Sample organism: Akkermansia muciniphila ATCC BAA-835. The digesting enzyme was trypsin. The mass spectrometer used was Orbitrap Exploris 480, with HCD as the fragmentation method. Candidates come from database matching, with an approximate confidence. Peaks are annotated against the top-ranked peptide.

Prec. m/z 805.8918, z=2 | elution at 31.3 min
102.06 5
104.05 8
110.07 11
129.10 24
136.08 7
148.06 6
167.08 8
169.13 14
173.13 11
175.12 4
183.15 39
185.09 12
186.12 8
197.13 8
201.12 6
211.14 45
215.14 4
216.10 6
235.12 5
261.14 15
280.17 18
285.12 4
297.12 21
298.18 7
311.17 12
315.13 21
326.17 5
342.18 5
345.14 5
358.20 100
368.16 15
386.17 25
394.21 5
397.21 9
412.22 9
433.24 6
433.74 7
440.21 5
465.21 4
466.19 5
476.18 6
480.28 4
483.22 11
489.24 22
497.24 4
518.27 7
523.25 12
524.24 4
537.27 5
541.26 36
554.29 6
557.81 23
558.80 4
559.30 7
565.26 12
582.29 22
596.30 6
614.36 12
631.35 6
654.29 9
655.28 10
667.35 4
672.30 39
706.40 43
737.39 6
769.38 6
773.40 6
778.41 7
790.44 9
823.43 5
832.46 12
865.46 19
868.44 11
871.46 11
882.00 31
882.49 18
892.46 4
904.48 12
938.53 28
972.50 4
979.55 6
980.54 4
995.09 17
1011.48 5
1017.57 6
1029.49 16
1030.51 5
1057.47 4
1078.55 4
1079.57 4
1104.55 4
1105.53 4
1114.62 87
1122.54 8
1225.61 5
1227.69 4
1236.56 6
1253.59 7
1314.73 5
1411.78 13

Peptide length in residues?
The peptide is 15 residues long.

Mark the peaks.
102.06 [a1] | 104.05 [imm. M] | 148.06 [y1] | 261.14 [y2] | 297.12 [b3-H2O] | 311.17 [int PVN] | 315.13 [b3] | 342.18 [int MPL] | 345.14 [int NTE] | 358.20 [y3] | 368.16 [b4-H2O] | 386.17 [b4] | 412.22 [int PVNT] | 465.21 [b5-H2O] | 466.19 [b5-NH3] | 476.18 [int NTEM] | 483.22 [b5] | 489.24 [y4] | 541.26 [int PVNTE] | 565.26 [b6-NH3] | 582.29 [b6] | 672.30 [int PVNTEM] | 778.41 [b8] | 1011.48 [y9-H2O] | 1029.49 [y9] | 1122.54 [b11] | 1225.61 [y11] | 1236.56 [b12-NH3] | 1253.59 [b12]

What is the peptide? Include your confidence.
EANAPVPVNTEMPLE
Est. probability: 99%
Probable co-eluting peptide: TVPSLPLNGTTVIGSR (2+, m/z 806.46): 175.12 [y1] | 201.12 [b2] | 298.18 [b3] | 790.44 [y8] | 904.48 [y9] | 980.54 [b10] | 1017.57 [y10] | 1114.62 [y11] | 1314.73 [y13] | 1411.78 [y14]